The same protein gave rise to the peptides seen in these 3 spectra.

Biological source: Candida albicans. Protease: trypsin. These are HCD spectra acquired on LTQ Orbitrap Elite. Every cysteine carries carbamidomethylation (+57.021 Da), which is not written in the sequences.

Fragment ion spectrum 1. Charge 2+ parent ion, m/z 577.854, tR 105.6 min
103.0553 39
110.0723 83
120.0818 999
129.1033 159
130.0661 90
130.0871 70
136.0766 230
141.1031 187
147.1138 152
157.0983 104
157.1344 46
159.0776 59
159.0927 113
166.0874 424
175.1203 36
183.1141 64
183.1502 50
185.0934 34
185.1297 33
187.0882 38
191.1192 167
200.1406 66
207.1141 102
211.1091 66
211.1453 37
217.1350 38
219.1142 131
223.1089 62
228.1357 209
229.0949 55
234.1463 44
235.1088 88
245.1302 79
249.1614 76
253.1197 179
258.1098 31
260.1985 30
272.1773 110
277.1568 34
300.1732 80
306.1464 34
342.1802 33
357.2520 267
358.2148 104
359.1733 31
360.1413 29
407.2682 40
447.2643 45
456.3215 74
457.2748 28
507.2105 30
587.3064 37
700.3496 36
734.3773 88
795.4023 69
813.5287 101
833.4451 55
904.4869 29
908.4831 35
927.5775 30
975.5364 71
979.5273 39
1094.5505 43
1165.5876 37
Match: INNPFIVPLK
Posterior probability: 99%
Also possible: none found
Labelled peaks:
103.0553 39 none
110.0723 83 none
120.0818 999 F immonium
129.1033 159 y1-H2O
130.0661 90 none
130.0871 70 y1-NH3
136.0766 230 none
141.1031 187 none
147.1138 152 y1
157.0983 104 none
157.1344 46 none
159.0776 59 none
159.0927 113 none
166.0874 424 none
175.1203 36 none
183.1141 64 none
183.1502 50 none
185.0934 34 none
185.1297 33 none
187.0882 38 none
191.1192 167 none
200.1406 66 a2
207.1141 102 none
211.1091 66 b2-NH3
211.1453 37 none
217.1350 38 none
219.1142 131 none
223.1089 62 none
228.1357 209 b2
229.0949 55 none
234.1463 44 none
235.1088 88 none
245.1302 79 none
249.1614 76 none
253.1197 179 none
258.1098 31 none
260.1985 30 y2
272.1773 110 none
277.1568 34 none
300.1732 80 none
306.1464 34 none
342.1802 33 b3
357.2520 267 y3
358.2148 104 internal-PFI
359.1733 31 internal-NPF
360.1413 29 none
407.2682 40 y7++
447.2643 45 none
456.3215 74 y4
457.2748 28 none
507.2105 30 none
587.3064 37 none
700.3496 36 none
734.3773 88 none
795.4023 69 none
813.5287 101 y7
833.4451 55 none
904.4869 29 none
908.4831 35 none
927.5775 30 y8
975.5364 71 none
979.5273 39 none
1094.5505 43 none
1165.5876 37 none
Probable co-eluting peptide: KVTEEFVASF/2 at m/z 578.80, with y1 166.0874, y2 253.1197, b5 587.3064, b6 734.3773, b7 833.4451, b8 904.4869

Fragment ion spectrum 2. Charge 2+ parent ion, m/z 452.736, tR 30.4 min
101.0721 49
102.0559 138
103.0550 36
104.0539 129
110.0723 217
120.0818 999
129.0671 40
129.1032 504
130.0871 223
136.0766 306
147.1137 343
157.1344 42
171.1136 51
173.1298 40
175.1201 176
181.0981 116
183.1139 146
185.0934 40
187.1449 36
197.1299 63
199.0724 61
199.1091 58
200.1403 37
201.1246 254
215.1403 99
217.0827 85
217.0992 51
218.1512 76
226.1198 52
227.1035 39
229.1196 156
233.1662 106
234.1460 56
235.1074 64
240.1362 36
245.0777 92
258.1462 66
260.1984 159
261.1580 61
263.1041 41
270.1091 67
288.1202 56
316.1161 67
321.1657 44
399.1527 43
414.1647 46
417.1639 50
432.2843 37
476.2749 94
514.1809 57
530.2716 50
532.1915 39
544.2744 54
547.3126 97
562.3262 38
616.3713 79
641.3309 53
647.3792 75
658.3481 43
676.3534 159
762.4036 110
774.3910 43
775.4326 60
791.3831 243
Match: LDEASEIK
Posterior probability: 99%
Also possible: none found
Labelled peaks:
101.0721 49 none
102.0559 138 E immonium
103.0550 36 none
104.0539 129 none
110.0723 217 none
120.0818 999 none
129.0671 40 none
129.1032 504 y1-H2O
130.0871 223 y1-NH3
136.0766 306 none
147.1137 343 y1
157.1344 42 none
171.1136 51 none
173.1298 40 none
175.1201 176 none
181.0981 116 none
183.1139 146 none
185.0934 40 none
187.1449 36 none
197.1299 63 none
199.0724 61 none
199.1091 58 none
200.1403 37 none
201.1246 254 a2
215.1403 99 none
217.0827 85 none
217.0992 51 none
218.1512 76 none
226.1198 52 none
227.1035 39 none
229.1196 156 b2
233.1662 106 none
234.1460 56 none
235.1074 64 none
240.1362 36 none
245.0777 92 none
258.1462 66 none
260.1984 159 y2
261.1580 61 none
263.1041 41 none
270.1091 67 internal-EAS-H2O
288.1202 56 internal-EAS
316.1161 67 internal-DEA
321.1657 44 none
399.1527 43 none
414.1647 46 none
417.1639 50 internal-EASE
432.2843 37 none
476.2749 94 y4
514.1809 57 none
530.2716 50 none
532.1915 39 none
544.2744 54 none
547.3126 97 y5
562.3262 38 none
616.3713 79 none
641.3309 53 none
647.3792 75 none
658.3481 43 y6-H2O
676.3534 159 y6
762.4036 110 none
774.3910 43 none
775.4326 60 none
791.3831 243 y7

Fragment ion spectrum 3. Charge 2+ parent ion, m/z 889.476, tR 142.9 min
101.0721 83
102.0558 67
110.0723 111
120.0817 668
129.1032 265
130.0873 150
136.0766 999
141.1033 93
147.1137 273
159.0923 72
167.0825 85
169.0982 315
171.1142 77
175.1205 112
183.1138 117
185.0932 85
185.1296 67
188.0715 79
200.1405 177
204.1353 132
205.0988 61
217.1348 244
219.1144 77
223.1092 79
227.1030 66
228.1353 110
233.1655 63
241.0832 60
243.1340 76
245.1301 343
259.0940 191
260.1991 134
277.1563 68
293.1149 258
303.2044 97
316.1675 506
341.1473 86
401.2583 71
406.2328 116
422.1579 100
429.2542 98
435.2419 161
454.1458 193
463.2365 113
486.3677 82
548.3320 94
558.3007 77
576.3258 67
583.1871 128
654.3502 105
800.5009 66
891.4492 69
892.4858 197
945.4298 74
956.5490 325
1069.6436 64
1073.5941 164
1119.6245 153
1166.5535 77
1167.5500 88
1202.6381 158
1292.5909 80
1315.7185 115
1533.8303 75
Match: FPAFLEGTDAQDLLIK
Posterior probability: 99%
Also possible: none found
Labelled peaks:
101.0721 83 Q immonium
102.0558 67 E immonium
110.0723 111 none
120.0817 668 F immonium
129.1032 265 y1-H2O
130.0873 150 y1-NH3
136.0766 999 none
141.1033 93 none
147.1137 273 y1
159.0923 72 none
167.0825 85 none
169.0982 315 none
171.1142 77 none
175.1205 112 none
183.1138 117 none
185.0932 85 none
185.1296 67 none
188.0715 79 none
200.1405 177 none
204.1353 132 none
205.0988 61 none
217.1348 244 a2
219.1144 77 none
223.1092 79 none
227.1030 66 none
228.1353 110 none
233.1655 63 none
241.0832 60 none
243.1340 76 none
245.1301 343 b2
259.0940 191 none
260.1991 134 y2
277.1563 68 none
293.1149 258 none
303.2044 97 none
316.1675 506 b3
341.1473 86 none
401.2583 71 none
406.2328 116 none
422.1579 100 none
429.2542 98 internal-PAFL
435.2419 161 a4
454.1458 193 none
463.2365 113 b4
486.3677 82 y4
548.3320 94 a5
558.3007 77 internal-PAFLE
576.3258 67 b5
583.1871 128 none
654.3502 105 none
800.5009 66 y7
891.4492 69 none
892.4858 197 none
945.4298 74 none
956.5490 325 none
1069.6436 64 none
1073.5941 164 y10
1119.6245 153 none
1166.5535 77 none
1167.5500 88 none
1202.6381 158 y11
1292.5909 80 b12
1315.7185 115 y12
1533.8303 75 y14

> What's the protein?
non-specific serine/threonine protein kinase (YPK1, Q59QB9).

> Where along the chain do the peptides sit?
INNPFIVPLK (446-455), FPAFLEGTDAQDLLIK (608-623), LDEASEIK (633-640).

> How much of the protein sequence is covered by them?
In residues: 34 of 712, or 5%.